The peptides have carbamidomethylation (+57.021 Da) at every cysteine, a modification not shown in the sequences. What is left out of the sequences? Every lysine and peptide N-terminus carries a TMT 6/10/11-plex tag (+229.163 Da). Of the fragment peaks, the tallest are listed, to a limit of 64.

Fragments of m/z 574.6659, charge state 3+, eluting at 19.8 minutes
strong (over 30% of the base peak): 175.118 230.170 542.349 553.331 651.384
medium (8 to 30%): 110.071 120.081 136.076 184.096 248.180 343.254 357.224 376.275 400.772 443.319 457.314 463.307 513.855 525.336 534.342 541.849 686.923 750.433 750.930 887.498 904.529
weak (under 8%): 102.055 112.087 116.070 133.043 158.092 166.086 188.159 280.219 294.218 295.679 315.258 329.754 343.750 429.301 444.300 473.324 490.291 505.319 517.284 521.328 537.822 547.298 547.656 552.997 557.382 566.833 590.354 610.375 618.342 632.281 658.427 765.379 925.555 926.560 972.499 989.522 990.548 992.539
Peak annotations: 553.331 is p-64(3+); 230.170 is cleaved tag; 651.384 is b7(2+); 175.118 is y1; 400.772 is b3(2+); 513.855 is b5(2+); 357.224 is y3-64; 457.314 is b4(2+); 158.092 is y1-17; 632.281 is y5-64; 294.218 is b1(2+); 112.087 is imm. R-17; 133.043 is imm. C(cam); 343.750 is b2(2+)
Proposed sequence: KVNLICDVM[Oxidation]R (near certain)
PTMs: oxidation on M9
Theoretical neutral mass: 1720.9734 Da
Intensity explained: 38%
From protein: Elongator complex protein 1 (IKBKAP, A0A8V0Y4F4)
Location: 816-825
Taxon: Gallus gallus
Measured neutral mass: 1720.976 Da
Residues the ladder does not order: C6-D7, V8-M9

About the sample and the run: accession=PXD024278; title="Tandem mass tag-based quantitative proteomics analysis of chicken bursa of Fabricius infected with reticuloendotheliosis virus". The sample under study is from Gallus gallus. Sample details: strain: specific-pathogen-free chicken; material: bursa of Fabricius; fraction: 5. Cleaved with trypsin. MS instrument: Q Exactive Plus | fragmentation: HCD.